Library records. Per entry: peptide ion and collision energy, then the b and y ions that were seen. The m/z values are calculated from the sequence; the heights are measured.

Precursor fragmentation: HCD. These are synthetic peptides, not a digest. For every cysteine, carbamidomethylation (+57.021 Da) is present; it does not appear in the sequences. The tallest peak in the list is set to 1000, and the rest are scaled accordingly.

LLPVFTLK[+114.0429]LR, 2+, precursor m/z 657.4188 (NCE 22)
227.175,40 b2
288.203,10 y2
530.341,20 y3
544.335,1000 y8++
570.365,10 b5
600.877,20 y9++
643.425,10 y4
744.473,30 y5
891.541,50 y6
1087.662,90 y8

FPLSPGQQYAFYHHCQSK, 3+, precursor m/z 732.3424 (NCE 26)
234.145,10 y2
245.128,200 b2
358.213,100 b3
362.203,10 y3
398.680,10 y6++
445.245,180 b4
480.211,10 y7++
522.234,40 y4
553.745,20 y8++
659.293,70 y5
796.352,60 y6
827.365,70 y13++
837.397,10 b14++
875.891,1000 y14++
919.407,590 y15++
959.415,30 y7
975.949,320 y16++
981.441,10 b16++
1018.499,10 b9
1024.476,60 y17++
1024.957,80 b17++
1106.484,50 y8
1177.521,30 y9

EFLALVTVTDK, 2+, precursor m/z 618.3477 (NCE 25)
147.113,90 y1
262.140,50 y2
277.118,480 b2
363.187,130 y3
388.232,30 y7++
390.202,200 b3
461.239,130 b4
462.256,90 y4
480.292,70 y9++
563.304,570 y5
574.324,90 b5
662.372,1000 y6
673.392,30 b6
775.456,930 y7
846.493,830 y8
959.577,580 y9

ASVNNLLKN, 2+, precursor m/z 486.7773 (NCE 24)
133.061,800 y1
159.076,300 b2
261.156,900 y2
374.240,400 y3
407.743,400 y7++
451.259,200 y8++
599.315,200 b6
601.367,200 y5
712.399,300 b7
715.410,1000 y6
814.478,600 y7
840.494,200 b8
901.510,300 y8

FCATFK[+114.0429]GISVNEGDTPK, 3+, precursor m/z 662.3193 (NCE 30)
147.113,70 y1
244.166,320 y2
308.106,580 b2
345.213,200 y3
379.143,160 b3
380.677,20 y7++
430.211,30 y8++
460.240,40 y4
463.713,30 b7++
480.191,130 b4
517.262,270 y5
563.771,30 b9++
613.305,20 b10++
627.260,80 b5
646.304,260 y6
679.849,250 y12++
753.383,220 y13++
760.347,850 y7
803.907,100 y14++
839.426,220 y15++
859.416,300 y8
869.397,80 b6
919.441,70 y16++
919.923,60 b16++
926.419,130 b7
946.448,1000 y9
1039.503,50 b8
1059.532,120 y10
1116.553,510 y11

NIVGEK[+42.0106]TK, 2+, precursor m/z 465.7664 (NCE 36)
147.113,80 y1
228.134,380 b2
248.160,200 y2
327.203,50 b3
418.266,360 y3
547.309,110 y4
604.330,790 y5
703.398,1000 y6
816.483,20 y7

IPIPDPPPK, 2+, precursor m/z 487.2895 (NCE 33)
147.113,120 y1
211.144,310 b2
244.166,90 y2
324.228,50 b3
325.679,40 y6++
341.218,170 y3
430.747,10 y8++
438.271,1000 y4
536.308,80 b5
633.361,20 b6
650.351,150 y6
763.435,30 y7
860.488,40 y8